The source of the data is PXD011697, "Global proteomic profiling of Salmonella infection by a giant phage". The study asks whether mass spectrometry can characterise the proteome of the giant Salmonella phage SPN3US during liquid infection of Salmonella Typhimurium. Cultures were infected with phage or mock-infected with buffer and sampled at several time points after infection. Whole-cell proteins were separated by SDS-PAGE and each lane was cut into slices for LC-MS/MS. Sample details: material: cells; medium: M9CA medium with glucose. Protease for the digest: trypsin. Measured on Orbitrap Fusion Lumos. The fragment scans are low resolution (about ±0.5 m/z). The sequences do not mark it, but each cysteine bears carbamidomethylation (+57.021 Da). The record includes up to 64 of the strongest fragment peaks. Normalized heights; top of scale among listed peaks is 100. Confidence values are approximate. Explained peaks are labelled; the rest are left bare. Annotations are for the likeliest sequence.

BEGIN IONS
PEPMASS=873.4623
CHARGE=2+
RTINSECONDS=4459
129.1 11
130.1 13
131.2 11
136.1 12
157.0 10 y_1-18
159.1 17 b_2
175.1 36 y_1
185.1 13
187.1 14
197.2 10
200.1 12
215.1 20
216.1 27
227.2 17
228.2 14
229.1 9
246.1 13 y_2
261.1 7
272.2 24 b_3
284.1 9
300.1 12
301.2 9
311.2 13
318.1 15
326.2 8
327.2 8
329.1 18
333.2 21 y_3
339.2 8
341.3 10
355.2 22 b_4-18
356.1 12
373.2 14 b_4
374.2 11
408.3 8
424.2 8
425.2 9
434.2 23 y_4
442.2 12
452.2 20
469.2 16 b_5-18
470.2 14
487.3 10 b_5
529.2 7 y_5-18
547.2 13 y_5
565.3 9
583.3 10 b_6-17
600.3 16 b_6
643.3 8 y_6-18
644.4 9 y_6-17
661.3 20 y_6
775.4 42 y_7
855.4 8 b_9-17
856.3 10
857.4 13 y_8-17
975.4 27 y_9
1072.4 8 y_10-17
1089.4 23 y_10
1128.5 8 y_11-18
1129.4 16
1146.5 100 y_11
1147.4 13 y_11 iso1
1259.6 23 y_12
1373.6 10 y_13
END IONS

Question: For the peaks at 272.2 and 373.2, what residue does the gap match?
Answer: Measured gap 101.0 versus residue mass 101.0: a match to threonine (T).

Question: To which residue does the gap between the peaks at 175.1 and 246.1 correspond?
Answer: A residue mass of 71.0, that of alanine (A), matches the observed gap of 71.0.

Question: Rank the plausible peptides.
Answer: {"SAITNLGNTVNNLTSAR": "firm"}

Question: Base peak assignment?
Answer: The peak at m/z 1146.5 is the ion y_11, which here means the last 11 residues (GNTVNNLTSAR), charge 1+.

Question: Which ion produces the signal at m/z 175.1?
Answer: What appears at m/z 175.1 is y_1, namely the last residue (R), charge 1+.